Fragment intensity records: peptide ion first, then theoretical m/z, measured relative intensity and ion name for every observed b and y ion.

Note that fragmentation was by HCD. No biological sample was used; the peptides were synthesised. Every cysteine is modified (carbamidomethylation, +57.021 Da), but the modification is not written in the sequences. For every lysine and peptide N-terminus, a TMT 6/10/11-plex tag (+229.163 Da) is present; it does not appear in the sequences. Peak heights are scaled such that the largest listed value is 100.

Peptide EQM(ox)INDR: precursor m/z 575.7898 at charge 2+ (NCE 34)
175.119:100 = y1
290.146:4 = y2
359.213:21 = b1
404.189:3 = y3
487.271:18 = b2
517.273:6 = y4
634.307:13 = b3
664.308:2 = y5
747.391:9 = b4
792.367:6 = y6
861.434:6 = b5
976.461:29 = b6

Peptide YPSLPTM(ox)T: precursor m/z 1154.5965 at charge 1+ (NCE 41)
267.101:10 = y2
368.149:4 = y3
393.234:100 = b1
465.201:6 = y4
490.286:15 = b2
577.318:44 = b3
690.402:6 = b4

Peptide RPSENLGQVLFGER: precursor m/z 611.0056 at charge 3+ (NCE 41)
175.119:57 = y1
193.639:4 = b1²⁺
285.682:4 = b3²⁺
304.162:3 = y2
350.203:20 = b4²⁺
361.183:21 = y3
386.271:11 = b1
407.224:46 = b5²⁺
463.766:10 = b6²⁺
492.277:30 = b7²⁺
508.251:48 = y4
556.307:100 = b8²⁺
570.356:2 = b3
605.841:31 = b9²⁺
621.336:61 = y5
662.383:11 = b10²⁺
699.399:7 = b4
720.404:35 = y6
723.373:1 = y13²⁺
735.917:1 = b11²⁺
764.428:2 = b12²⁺
813.442:21 = b5
828.949:5 = b13²⁺
848.462:14 = y7
905.484:42 = y8
926.526:3 = b6
983.547:16 = b7
1018.568:8 = y9
1111.606:15 = b8
1132.611:5 = y10
1210.674:3 = b9
1261.654:1 = y11
1323.758:1 = b10
1445.738:6 = y13

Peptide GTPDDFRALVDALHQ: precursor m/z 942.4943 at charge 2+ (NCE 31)
147.076:9 = y1
284.135:63 = y2
287.192:8 = b1
388.239:31 = b2
397.219:6 = y3
468.257:27 = y4
509.761:1 = b7²⁺
583.283:6 = y5
585.325:2 = y10²⁺
600.319:26 = b4
601.822:1 = b9²⁺
642.838:2 = y11²⁺
651.356:2 = b10²⁺
682.352:3 = y6
708.870:83 = b11²⁺
715.346:78 = b5
744.388:24 = b12²⁺
748.878:2 = y13²⁺
795.436:2 = y7
799.402:1 = y14²⁺
800.930:43 = b13²⁺
862.414:1 = b6
866.473:3 = y8
869.460:100 = b14²⁺
1018.516:4 = b7
1169.643:43 = y10
1202.637:2 = b9
1284.670:13 = y11
1301.705:3 = b10
1399.696:2 = y12
1416.732:17 = b11
1487.769:5 = b12
1496.749:9 = y13
1600.853:13 = b13

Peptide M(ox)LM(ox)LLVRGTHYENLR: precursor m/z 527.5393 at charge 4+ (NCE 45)
175.119:77 = y1
288.203:20 = y2
347.680:3 = y5²⁺
377.206:46 = b1
402.246:65 = y3
416.209:10 = y6²⁺
453.249:2 = y11³⁺
490.290:34 = b2
495.244:3 = y8²⁺
531.289:100 = y4
622.828:17 = y10²⁺
638.870:2 = b9²⁺
679.370:25 = y11²⁺
694.352:91 = y5
707.399:1 = b10²⁺
735.912:15 = y12²⁺
831.411:12 = y6
932.458:4 = y7
989.480:17 = y8

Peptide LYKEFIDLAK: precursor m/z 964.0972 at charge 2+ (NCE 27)
343.254:19 = b1
376.276:31 = y1
447.313:12 = y2
560.397:100 = y3
675.424:12 = y4
684.402:12 = b7²⁺
711.442:6 = y8²⁺
776.463:6 = b9²⁺
792.974:25 = y9²⁺
863.576:12 = b3
935.576:19 = y6
992.618:12 = b4
1367.797:38 = b7
1551.919:6 = b9

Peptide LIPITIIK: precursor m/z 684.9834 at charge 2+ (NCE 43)
343.254:100 = b1
376.276:27 = y1
456.338:40 = b2
489.360:19 = y2
553.391:2 = b3
602.444:8 = y3
666.475:3 = b4
703.492:11 = y4
767.523:4 = b5
816.576:2 = y5
880.607:1 = b6
913.628:19 = y6
1026.712:2 = y7

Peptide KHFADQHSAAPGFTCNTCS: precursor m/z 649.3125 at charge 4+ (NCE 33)
106.050:6 = y1
266.081:54 = y2
294.218:5 = b1²⁺
362.747:3 = b2²⁺
367.128:8 = y3
436.281:4 = b3²⁺
441.584:8 = b7³⁺
470.595:23 = b8³⁺
494.274:27 = b9³⁺
517.953:62 = b10³⁺
529.313:65 = b5²⁺
569.311:26 = b12³⁺
593.343:32 = b6²⁺
618.333:22 = b13³⁺
652.016:13 = b14³⁺
661.872:19 = b7²⁺
705.388:19 = b8²⁺
740.907:33 = b9²⁺
776.425:100 = b10²⁺
853.462:9 = b12²⁺
926.997:7 = b13²⁺
1057.620:4 = b5

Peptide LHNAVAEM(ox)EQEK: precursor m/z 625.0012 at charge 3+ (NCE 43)
240.660:14 = b2²⁺
297.682:100 = b3²⁺
333.200:80 = b4²⁺
343.254:12 = b1
376.276:25 = y1
382.734:12 = b5²⁺
418.253:7 = b6²⁺
480.313:20 = b2
482.774:2 = b7²⁺
505.318:15 = y2
594.356:10 = b3
633.377:7 = y3
665.393:12 = b4
762.419:4 = y4
764.462:6 = b5
835.499:3 = b6
964.541:1 = b7

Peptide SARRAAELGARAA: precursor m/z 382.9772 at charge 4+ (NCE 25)
161.092:5 = y2
223.130:5 = y5²⁺
234.152:8 = b4³⁺
281.510:9 = b6³⁺
317.193:8 = y3
324.524:84 = b7³⁺
362.219:15 = b8³⁺
381.226:12 = b9³⁺
388.230:19 = y4
404.905:12 = b10³⁺
421.762:4 = b6²⁺
445.252:100 = y5
486.283:8 = b7²⁺
493.281:8 = y10²⁺
558.336:40 = y6
606.850:4 = y12²⁺
687.378:5 = y7
758.416:4 = y8

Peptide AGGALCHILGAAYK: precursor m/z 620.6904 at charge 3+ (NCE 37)
301.207:2 = b1
358.229:1 = b2
376.276:24 = y1
415.250:2 = b3
448.734:63 = b7²⁺
486.287:21 = b4
505.276:13 = b8²⁺
539.339:21 = y2
561.818:3 = b9²⁺
590.329:5 = b10²⁺
599.371:43 = b5
610.376:19 = y3
625.847:1 = b11²⁺
681.413:12 = y4
738.435:54 = y5
759.402:100 = b6
851.519:55 = y6
896.461:9 = b7
964.603:10 = y7
1101.662:1 = y8

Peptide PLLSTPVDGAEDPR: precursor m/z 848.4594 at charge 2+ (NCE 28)
175.119:4 = y1
272.172:100 = y2
440.307:5 = b2
553.391:7 = b3
640.423:4 = b4
644.300:8 = y6
741.471:9 = b5
955.448:2 = y9
1052.619:9 = b8
1143.528:2 = y11
1424.747:18 = b12

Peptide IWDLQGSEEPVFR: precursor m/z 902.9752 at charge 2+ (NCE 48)
175.119:69 = y1
322.187:12 = y2
343.254:65 = b1
518.309:62 = y4
529.334:12 = b2
644.361:100 = b3
647.351:9 = y5
757.445:17 = b4
885.503:6 = b5
920.447:6 = y8
942.525:4 = b6
1029.557:4 = b7
1161.590:10 = y10

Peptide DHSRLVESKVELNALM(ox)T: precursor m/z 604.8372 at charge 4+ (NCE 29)
120.066:4 = y1
267.101:13 = y2
345.197:3 = b1
380.185:1 = y3
504.296:2 = b9³⁺
533.796:1 = b7²⁺
537.319:6 = b10³⁺
580.333:19 = b11³⁺
618.028:11 = b12³⁺
656.042:47 = b13³⁺
679.721:100 = b14³⁺
717.416:72 = b15³⁺
766.428:9 = b16³⁺
983.560:2 = b13²⁺
1019.078:3 = b14²⁺